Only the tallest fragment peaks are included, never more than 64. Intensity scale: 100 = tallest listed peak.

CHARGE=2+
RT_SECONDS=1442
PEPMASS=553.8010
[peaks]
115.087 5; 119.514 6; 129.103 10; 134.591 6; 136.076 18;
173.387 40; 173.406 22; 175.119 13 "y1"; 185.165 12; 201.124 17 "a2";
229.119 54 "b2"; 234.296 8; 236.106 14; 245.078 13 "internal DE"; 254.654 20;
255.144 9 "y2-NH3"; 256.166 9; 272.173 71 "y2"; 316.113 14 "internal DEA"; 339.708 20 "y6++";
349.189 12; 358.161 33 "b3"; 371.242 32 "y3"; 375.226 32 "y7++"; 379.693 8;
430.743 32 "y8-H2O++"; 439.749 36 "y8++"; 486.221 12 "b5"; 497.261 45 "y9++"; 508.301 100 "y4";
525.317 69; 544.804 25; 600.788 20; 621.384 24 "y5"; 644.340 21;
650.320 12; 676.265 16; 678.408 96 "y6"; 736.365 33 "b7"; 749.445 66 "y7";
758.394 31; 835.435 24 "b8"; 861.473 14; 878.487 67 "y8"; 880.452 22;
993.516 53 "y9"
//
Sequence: LDEAGIHVPR
Match probability: 0.99
Formula: C48H79N15O15 | Mass error: -0.5 ppm | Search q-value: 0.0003 | Source protein: NADH-quinone oxidoreductase (nqo3, A0A0D8FYQ4) | Location: 27-36 | Protein's organism: Ferrimicrobium acidiphilum

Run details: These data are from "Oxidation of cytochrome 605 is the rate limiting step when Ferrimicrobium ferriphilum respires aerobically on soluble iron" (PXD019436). Species sampled: Ferrimicrobium acidiphilum DSM 19497. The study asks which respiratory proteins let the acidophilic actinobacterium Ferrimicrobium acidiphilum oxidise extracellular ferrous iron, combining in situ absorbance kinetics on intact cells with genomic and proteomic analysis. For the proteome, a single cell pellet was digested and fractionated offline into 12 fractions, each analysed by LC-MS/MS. Sample details: run type: fraction series; strain: DSM 19497; material: cells; fraction: basic reverse phase fraction 06. The proteins underwent trypsin digestion. The instrument in this experiment was Orbitrap Fusion; ions were fragmented by HCD.